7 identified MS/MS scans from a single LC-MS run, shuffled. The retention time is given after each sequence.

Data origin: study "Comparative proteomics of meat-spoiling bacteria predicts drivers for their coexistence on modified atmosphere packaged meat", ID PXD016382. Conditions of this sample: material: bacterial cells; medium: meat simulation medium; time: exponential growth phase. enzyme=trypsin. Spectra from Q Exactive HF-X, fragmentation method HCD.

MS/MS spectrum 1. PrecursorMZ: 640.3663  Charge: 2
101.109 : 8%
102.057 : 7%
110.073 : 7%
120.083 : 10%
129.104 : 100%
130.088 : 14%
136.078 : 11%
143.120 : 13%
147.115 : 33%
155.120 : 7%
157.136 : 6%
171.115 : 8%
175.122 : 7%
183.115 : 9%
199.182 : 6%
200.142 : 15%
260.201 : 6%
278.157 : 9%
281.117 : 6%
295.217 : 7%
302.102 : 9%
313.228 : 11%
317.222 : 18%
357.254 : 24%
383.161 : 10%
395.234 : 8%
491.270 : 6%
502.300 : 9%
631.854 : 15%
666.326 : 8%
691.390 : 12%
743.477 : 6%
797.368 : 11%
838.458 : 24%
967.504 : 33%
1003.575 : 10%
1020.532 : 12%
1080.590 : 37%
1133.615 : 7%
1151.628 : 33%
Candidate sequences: {"KAIEFC[Carbamidomethyl]TIGIK": 0.99}
Fragment annotation:
129.104: y1-H2O
1080.590: y9
147.115: y1
1151.628: y10
967.504: y8
838.458: y7
317.222: y3
200.142: b2
631.854: precursor-NH3^2
130.088: y1-NH3
143.120: IG-CO internal
1020.532: b9
691.390: y6
313.228: b3
120.083: Imm-F
183.115: b2-NH3
171.115: IG internal
101.109: a1
295.217: b3-H2O
102.057: Imm-E
1133.615: b10
260.201: y2
RT (min): 45.2

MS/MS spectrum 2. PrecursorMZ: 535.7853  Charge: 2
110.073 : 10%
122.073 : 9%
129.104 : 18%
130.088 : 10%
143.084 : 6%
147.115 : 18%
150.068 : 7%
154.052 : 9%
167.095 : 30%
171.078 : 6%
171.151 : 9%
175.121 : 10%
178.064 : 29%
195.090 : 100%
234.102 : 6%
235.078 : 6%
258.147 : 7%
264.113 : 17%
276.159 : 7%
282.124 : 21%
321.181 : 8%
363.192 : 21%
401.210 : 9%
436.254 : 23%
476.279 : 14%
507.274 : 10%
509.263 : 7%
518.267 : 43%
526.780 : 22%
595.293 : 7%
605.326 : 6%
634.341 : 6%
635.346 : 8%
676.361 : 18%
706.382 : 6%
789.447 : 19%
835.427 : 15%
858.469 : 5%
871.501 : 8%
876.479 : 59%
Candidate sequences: {"GHSIAEISEK": 0.99}
Fragment annotation:
195.090: b2
876.479: y8
167.095: a2
526.780: precursor-H2O^2
282.124: b3
363.192: y3
789.447: y7
147.115: y1
129.104: y1-H2O
676.361: y6
264.113: b3-H2O
476.279: y4
130.088: y1-NH3
110.073: Imm-H
507.274: y9^2
401.210: SIAE internal
595.293: b6
258.147: y2-H2O
276.159: y2
605.326: y5
858.469: y8-H2O
RT (min): 29.8

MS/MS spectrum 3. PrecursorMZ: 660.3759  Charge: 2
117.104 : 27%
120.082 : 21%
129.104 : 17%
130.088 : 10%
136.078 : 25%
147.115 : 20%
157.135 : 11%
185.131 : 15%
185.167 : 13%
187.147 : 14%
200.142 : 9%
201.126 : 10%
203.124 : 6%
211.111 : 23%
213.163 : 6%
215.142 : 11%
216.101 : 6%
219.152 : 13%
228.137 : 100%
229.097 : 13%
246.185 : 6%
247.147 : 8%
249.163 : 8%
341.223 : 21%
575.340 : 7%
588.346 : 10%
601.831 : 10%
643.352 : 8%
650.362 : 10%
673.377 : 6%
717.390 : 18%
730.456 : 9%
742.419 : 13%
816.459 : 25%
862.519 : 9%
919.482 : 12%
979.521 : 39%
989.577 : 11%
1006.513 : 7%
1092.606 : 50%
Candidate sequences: {"VQLYVENEVVK": 0.99}
Fragment annotation:
228.137: b2
1092.606: y9
979.521: y8
816.459: y7
136.078: Imm-Y
211.111: b2-NH3
341.223: b3
147.115: y1
717.390: y6
129.104: y1-H2O
588.346: y5
130.088: y1-NH3
601.831: y10-H2O^2
200.142: a2
246.185: y2
RT (min): 45.5

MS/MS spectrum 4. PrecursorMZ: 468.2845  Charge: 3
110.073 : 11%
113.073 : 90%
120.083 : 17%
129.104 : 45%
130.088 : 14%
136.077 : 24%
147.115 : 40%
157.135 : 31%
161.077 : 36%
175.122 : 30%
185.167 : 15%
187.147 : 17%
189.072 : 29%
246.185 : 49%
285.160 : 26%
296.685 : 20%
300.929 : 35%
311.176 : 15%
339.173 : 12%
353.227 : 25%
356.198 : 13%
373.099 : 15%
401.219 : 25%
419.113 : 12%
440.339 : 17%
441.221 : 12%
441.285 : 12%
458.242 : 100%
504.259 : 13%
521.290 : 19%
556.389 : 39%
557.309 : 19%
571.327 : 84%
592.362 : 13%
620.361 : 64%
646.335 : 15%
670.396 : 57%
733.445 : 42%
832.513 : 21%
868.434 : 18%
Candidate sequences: {"GVLHNVIVLGPER": 0.99}
Fragment annotation:
458.242: y4
571.327: y5
620.361: b6
670.396: y6
129.104: a2
733.445: b7
175.122: y1
401.219: y3
832.513: b8
521.290: b5
504.259: b5-NH3
592.362: a6
110.073: Imm-H
RT (min): 46.8

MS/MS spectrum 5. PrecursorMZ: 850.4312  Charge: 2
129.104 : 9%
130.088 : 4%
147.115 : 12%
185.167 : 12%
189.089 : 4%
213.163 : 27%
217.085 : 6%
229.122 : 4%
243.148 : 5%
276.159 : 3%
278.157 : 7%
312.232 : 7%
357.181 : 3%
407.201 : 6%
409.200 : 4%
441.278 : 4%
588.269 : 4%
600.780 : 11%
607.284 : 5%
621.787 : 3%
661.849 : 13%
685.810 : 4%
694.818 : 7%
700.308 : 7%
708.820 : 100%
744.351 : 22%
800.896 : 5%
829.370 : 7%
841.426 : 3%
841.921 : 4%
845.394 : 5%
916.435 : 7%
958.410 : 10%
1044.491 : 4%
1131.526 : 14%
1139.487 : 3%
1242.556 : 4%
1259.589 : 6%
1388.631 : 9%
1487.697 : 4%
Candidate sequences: {"VLVEQSQATHAEMEK": 0.99}
Fragment annotation:
213.163: b2
744.351: y13^2
1131.526: y10
147.115: y1
185.167: a2
1388.631: y12
129.104: y1-H2O
312.232: b3
916.435: y8
694.818: y12^2
1259.589: y11
407.201: y3
845.394: y7
607.284: y5
800.896: y14^2
1044.491: y9
685.810: y12-H2O^2
130.088: y1-NH3
229.122: VE internal
841.921: precursor-NH3^2
1242.556: y11-NH3
441.278: b4
1487.697: y13
357.181: VEQ internal
276.159: y2
841.426: precursor-H2O^2
621.787: y11-NH3^2
RT (min): 32.1

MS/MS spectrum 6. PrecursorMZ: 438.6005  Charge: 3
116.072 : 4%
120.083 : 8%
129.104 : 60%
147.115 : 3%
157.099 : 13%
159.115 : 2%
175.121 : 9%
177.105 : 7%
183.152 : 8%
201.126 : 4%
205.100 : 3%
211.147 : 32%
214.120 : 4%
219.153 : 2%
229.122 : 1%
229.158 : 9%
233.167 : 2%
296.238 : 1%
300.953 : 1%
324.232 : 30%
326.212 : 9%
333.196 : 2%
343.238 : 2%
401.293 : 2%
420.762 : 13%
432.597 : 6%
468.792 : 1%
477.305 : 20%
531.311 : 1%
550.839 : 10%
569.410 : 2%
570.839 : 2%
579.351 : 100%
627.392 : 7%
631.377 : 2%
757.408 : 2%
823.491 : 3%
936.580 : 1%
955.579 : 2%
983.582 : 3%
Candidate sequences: {"GVGFLGRPELLR": 0.99}
Fragment annotation:
579.351: y10^2
129.104: a2
477.305: y8^2
420.762: y7^2
157.099: b2
550.839: y9^2
175.121: y1
120.083: Imm-F
627.392: y5
177.105: GF-CO internal
432.597: precursor-H2O^3
214.120: b3
205.100: GF internal
823.491: y7-NH3
401.293: y3
570.839: y10-NH3^2
936.580: y8-NH3
468.792: y8-NH3^2
RT (min): 50.1

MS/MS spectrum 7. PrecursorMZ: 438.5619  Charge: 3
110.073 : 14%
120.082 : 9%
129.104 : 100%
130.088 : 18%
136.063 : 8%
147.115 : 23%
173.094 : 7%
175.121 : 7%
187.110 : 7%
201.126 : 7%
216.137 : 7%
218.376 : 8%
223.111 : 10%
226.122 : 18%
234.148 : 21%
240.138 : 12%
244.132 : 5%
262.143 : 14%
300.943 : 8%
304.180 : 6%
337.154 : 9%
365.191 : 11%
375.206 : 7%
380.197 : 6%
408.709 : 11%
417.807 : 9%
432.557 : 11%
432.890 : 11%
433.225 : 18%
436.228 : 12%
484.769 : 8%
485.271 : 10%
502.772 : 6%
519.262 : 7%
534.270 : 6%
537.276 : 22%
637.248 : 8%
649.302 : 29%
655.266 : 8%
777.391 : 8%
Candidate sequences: {"RFETDKTAMSK": 0.99}
Fragment annotation:
129.104: y1-H2O
649.302: b5
147.115: y1
537.276: y5
234.148: y2
433.225: b3
130.088: y1-NH3
436.228: y4
432.890: precursor-H2O^3 13C
432.557: precursor-H2O^3
365.191: y3
120.082: Imm-F
777.391: b6
216.137: y2-H2O
519.262: y5-H2O
173.094: TA internal
380.197: b6-H2O^2
304.180: b2
534.270: b4
244.132: DK internal
RT (min): 24.3